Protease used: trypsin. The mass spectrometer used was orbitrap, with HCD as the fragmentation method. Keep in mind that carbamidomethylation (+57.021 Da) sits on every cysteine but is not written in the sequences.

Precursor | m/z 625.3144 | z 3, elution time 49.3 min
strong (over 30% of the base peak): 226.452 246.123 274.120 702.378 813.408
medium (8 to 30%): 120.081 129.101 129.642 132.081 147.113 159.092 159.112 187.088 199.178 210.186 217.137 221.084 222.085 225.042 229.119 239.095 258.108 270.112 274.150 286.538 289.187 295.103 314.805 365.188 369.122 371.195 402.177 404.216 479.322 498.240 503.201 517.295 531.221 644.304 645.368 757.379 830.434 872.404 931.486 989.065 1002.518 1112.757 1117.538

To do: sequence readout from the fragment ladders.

The neutral mass is 1872.921 Da for the 3+ precursor at m/z 625.3144.

y series, C-terminal residue first, counted from water plus a proton (19.018):
y1 147.113: +128.095 = K
y3 289.187: +142.074 = a mass that would fit A + A
y4 404.216: +115.029 = D
y5 517.295: +113.079 = L/I
y6 645.368: +128.073 = Q
y7 702.378: +57.010 = G
y8 830.434: +128.056 = Q
y9 931.486: +101.052 = T
y10 1002.518: +71.032 = A
y11 1117.538: +115.020 = D
Intact peptide (MH+) less the final y ion: 756.39 = an unresolved gap

b ions in order from the N-terminus, measured from a proton (1.007):
b2 274.120: +273.113 = a gap that may be C(+57.02) + L/I, or S + W (this step gives no order)
b3 402.177: +128.057 = Q
b4 531.221: +129.044 = E
b5 644.304: +113.083 = L/I
b6 757.379: +113.075 = L/I
b7 872.404: +115.025 = D

Together the steps give <273.113>QELLDATQGQLD<142.074>K, with each open stretch written as its mass. Read L as L or I.

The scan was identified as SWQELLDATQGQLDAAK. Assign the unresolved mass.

Gap 273.113 -> SW (273.111)
Gap 142.074 -> AA (142.074)
Peptide mass: 1872.922 Da (calculated).

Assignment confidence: firm, 99%
Marked peaks: 147.113 (y1 +K), 289.187 (y3 +AA), 404.216 (y4 +D), 517.295 (y5 +L), 645.368 (y6 +Q), 702.378 (y7 +G), 830.434 (y8 +Q), 931.486 (y9 +T), 1002.518 (y10 +A), 1117.538 (y11 +D), 274.120 (b2 +SW), 402.177 (b3 +Q), 531.221 (b4 +E), 644.304 (b5 +L), 757.379 (b6 +L), 872.404 (b7 +D), 129.101 (y1-H2O), 813.408 (y8-NH3), 246.123 (a2), 229.119 (LD internal), 258.108 (QE internal), 371.195 (QEL internal), 159.092 (imm W)